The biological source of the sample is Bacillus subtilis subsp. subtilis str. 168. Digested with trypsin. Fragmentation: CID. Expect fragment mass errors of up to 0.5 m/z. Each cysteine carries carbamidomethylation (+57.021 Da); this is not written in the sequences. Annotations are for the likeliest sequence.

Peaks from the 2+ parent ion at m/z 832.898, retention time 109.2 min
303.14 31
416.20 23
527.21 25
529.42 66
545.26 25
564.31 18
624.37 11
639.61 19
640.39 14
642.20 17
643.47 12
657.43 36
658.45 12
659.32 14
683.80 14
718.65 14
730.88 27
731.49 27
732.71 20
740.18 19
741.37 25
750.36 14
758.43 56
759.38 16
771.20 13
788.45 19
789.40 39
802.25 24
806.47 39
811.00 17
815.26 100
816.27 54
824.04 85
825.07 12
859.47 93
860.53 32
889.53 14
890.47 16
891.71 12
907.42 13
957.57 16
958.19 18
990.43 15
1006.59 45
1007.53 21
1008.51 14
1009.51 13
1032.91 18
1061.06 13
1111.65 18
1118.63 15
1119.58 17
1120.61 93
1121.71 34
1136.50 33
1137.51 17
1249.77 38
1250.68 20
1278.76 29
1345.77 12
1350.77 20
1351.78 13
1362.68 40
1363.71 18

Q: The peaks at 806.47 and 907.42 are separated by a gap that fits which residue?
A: A gap of 100.95 fits threonine (T), residue mass 101.05.

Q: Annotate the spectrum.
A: 303.14 = y2, 529.42 = y4, 657.43 = y5, 758.43 = y6, 859.47 = y7, 1006.59 = y8, 1120.61 = y9, 1249.77 = y10, 1350.77 = y11, 740.18 = y12^2, 545.26 = b5, 659.32 = b6, 806.47 = b7, 907.42 = b8, 1136.50 = b10, 1362.68 = b12, 750.36 = b13^2, 527.21 = b5-H2O, 642.20 = b6-NH3, 890.47 = b8-NH3, 990.43 = b9-H2O, 1119.58 = b10-NH3, 416.20 = b4 or y3, 824.04 = p-H2O^2, 658.45 = y5 isotope, 759.38 = y6 isotope, 860.53 = y7 isotope, 1007.53 = y8 isotope, 1121.71 = y9 isotope, 1137.51 = b10 isotope, 1250.68 = y10 isotope, 1351.78 = y11 isotope, 1363.71 = b12 isotope

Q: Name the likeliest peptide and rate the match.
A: {"GEQTENFTTQIIHF": "high, 99%"}